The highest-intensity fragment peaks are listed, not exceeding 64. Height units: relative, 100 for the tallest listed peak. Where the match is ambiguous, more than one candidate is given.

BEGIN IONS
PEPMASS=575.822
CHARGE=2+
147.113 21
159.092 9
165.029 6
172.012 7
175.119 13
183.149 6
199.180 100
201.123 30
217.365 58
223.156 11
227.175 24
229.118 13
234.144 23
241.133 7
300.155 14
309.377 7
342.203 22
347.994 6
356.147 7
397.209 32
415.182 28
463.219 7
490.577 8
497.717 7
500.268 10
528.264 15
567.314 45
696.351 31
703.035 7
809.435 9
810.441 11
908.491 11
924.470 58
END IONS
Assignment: LLDIEGLYSK - secure
Modifications: none
Calculated mass: 1149.6281 Da
Matched intensity: 69%
Bonds covered: 7 of 9
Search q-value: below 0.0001
Protein: Nuclear pore complex protein Nup205 (NUP205, Q92621)
Location: 1979-1988
Species: Homo sapiens
Measured neutral mass: 1149.629 Da
Order taken from the database: G6-L7
Assigned peaks: 147.113: y1; 199.180: a2; 201.123: int. LD-CO; 227.175: b2; 229.118: int. LD; 234.144: y2; 300.155: int. IEG; 342.203: b3; 397.209: y3; 415.182: int. DIEG; 463.219: int. EGLY; 567.314: y5; 696.351: y6; 809.435: y7; 924.470: y8

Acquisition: Species sampled: Homo sapiens. Sample details: material: cells; extract: streptavidin pull-down of biotinylated proteins. For digestion, trypsin was used. Instrument of acquisition: Q Exactive HF. Fragment peaks have been charge-reduced to 1+ wherever their charge could be determined.